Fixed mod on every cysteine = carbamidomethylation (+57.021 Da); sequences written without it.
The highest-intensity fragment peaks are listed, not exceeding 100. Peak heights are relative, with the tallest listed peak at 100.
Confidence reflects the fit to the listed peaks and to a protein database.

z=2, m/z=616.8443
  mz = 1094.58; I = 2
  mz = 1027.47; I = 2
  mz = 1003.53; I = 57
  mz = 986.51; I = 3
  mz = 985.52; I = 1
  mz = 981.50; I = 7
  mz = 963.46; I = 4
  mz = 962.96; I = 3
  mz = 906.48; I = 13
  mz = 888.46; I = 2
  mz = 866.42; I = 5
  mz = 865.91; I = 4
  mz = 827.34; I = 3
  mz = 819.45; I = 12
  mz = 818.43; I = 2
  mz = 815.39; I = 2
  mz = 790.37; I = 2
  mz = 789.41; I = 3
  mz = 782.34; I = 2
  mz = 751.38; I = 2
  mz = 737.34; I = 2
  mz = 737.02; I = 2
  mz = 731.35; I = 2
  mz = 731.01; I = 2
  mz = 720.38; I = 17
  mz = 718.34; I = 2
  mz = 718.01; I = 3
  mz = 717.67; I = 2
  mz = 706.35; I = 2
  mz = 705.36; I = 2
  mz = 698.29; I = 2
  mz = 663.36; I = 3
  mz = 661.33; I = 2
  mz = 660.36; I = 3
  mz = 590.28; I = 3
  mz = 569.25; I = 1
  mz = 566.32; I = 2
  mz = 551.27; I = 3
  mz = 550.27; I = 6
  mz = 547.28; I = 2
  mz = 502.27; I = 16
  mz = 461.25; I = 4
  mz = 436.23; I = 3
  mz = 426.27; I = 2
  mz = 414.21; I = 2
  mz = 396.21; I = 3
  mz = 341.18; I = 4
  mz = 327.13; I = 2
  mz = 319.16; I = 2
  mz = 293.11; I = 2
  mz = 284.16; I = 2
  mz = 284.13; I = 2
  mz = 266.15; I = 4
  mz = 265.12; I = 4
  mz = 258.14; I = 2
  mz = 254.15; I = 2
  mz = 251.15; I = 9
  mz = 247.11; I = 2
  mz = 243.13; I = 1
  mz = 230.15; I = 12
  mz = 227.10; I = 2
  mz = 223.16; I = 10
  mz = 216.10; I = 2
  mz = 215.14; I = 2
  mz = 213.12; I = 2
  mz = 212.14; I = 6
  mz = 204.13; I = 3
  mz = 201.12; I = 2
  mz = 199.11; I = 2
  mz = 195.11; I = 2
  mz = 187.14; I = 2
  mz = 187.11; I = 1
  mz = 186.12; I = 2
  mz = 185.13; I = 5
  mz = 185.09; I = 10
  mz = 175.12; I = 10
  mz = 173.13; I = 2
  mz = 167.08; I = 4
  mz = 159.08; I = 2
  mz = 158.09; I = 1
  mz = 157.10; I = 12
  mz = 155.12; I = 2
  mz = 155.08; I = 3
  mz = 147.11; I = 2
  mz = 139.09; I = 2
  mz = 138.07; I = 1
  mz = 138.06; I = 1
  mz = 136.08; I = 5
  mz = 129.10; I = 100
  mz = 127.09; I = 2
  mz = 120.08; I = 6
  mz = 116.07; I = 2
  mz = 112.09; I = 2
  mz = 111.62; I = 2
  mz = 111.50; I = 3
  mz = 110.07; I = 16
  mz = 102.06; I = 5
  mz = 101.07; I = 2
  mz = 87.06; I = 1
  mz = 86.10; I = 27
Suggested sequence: TKPSVGINGFGR
Confidence: 99%
Close rivals: none found
Modifications: none | Monoisotopic mass: 1231.6673 Da | Error: +5.5 ppm | Share of listed intensity explained: 40% | Backbone bonds with an ion: 9 of 11 | Order not fixed by the main ion series: G9-G11
Explained peaks:
86.10 imm L/I
87.06 imm N
112.09 imm R-NH3
120.08 imm F
158.09 y(1)-NH3
175.12 y(1)
212.14 b(2)-H2O
213.12 b(2)-NH3
230.15 b(2)
266.15 int. PSV-H2O
284.16 int. PSV
341.18 int. PSVG
436.23 y(4)
502.27 y(10)^2
550.27 y(5)
566.32 y(11)^2
663.36 y(6)
720.38 y(7)
819.45 y(8)
888.46 y(9)-H2O
906.48 y(9)
985.52 y(10)-H2O
986.51 y(10)-NH3
1003.53 y(10)

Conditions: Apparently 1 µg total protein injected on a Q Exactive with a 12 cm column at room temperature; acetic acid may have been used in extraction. Digestion protease: trypsin. Spectra were acquired by HCD fragmentation.